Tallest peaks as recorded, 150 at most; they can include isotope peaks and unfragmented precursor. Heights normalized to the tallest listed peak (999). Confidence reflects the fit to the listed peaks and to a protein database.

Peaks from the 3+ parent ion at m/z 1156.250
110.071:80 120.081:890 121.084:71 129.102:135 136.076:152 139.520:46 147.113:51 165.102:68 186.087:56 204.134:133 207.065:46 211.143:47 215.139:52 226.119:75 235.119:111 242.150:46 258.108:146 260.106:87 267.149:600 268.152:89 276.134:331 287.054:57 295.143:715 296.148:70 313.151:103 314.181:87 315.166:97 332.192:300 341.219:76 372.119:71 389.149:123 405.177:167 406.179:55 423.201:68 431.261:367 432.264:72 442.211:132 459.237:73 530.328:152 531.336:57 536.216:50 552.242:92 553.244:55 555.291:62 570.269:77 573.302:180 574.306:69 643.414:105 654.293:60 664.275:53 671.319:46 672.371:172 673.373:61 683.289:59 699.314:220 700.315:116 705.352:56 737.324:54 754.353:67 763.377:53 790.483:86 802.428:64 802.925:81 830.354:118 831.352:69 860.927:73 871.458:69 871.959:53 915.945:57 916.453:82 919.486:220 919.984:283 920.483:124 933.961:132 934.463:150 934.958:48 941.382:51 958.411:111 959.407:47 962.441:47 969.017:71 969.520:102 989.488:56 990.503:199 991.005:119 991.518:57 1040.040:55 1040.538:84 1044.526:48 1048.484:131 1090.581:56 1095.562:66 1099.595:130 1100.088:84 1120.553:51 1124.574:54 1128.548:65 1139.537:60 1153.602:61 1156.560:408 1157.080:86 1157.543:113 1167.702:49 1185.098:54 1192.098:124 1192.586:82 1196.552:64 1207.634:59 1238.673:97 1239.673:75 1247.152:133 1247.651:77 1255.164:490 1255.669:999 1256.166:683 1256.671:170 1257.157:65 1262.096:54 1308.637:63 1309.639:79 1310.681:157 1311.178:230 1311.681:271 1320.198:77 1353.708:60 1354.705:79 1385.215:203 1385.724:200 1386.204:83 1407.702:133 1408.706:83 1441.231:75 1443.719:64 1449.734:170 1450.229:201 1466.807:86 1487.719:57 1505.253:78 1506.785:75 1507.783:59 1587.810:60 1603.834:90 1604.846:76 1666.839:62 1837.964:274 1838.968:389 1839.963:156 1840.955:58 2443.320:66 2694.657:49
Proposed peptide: FFFQEMQPNTFLVPHHLDADYVFLVVQGK (99%)
Formula: C166H236N38O42S | Explained intensity: 66% | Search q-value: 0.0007 | Protein: BnaCnng28630D protein (BnaCnng28630D, A0A078J095) | Observed mass: 3465.728 Da | Stretches of unproven order: P8-L12, P14-H15, H16-L17, A19-V22
Annotated peaks:
y22^2+ 13C	1255.669
imm F	120.081
b2	295.143
y22^2+ 13C2	1256.166
a2	267.149
y22^2+	1255.164
y16 13C	1838.968
y4	431.261
int FQ	276.134
y3	332.192
y16^2+ 13C	919.984
y16	1837.964
y23-NH3^2+ 13C2	1311.681
y23-NH3^2+ 13C	1311.178
b5	699.314
y16^2+	919.486
int PNTFL	573.302
int PNTFLV	672.371
y22^2+ 13C3	1256.671
int FQE	405.177
y23-NH3^2+	1310.681
y16 13C2	1839.963
y5	530.328
imm Y	136.076
int QE	258.108
y1-H2O	129.102
y2	204.134
b3	442.211
y16^2+ 13C2	920.483
int QEM	389.149
b6	830.354
b5 13C	700.315
b7	958.411
int PH	235.119
y6	643.414
int PNT	313.151
y17^2+ 13C	969.520
y3-NH3	315.166
y11	1238.673
int FFQE	552.242
y14	1603.834
a2 13C	268.152
y3-H2O	314.181
int MQ	260.106
y7	790.483
y14^2+ 13C	802.925
imm H	110.071
y12 13C	1354.705
b4	570.269
y14 13C	1604.846
y11 13C	1239.673
int QP	226.119
y4 13C	432.264
imm F 13C	121.084
y17^2+	969.017
b2 13C	296.148
b6 13C	831.352
int PNTFL 13C	574.306
int FFQ	423.201
y14^2+	802.428
int PNTFLV 13C	673.373
y12	1353.708
y16 13C3	1840.955
y5 13C	531.336
y19-NH3^2+	1090.581
int QG	186.087
int FFQE 13C	553.244
int FQE 13C	406.179
y1	147.113
b7-NH3	941.382
int FQEM	536.216
b7 13C	959.407
a5	671.319

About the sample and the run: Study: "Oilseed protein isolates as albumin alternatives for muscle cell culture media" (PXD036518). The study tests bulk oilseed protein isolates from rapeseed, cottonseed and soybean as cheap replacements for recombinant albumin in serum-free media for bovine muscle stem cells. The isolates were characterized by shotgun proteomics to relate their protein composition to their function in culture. The protease here was trypsin. Spectra from Orbitrap Exploris 480, fragmentation method HCD.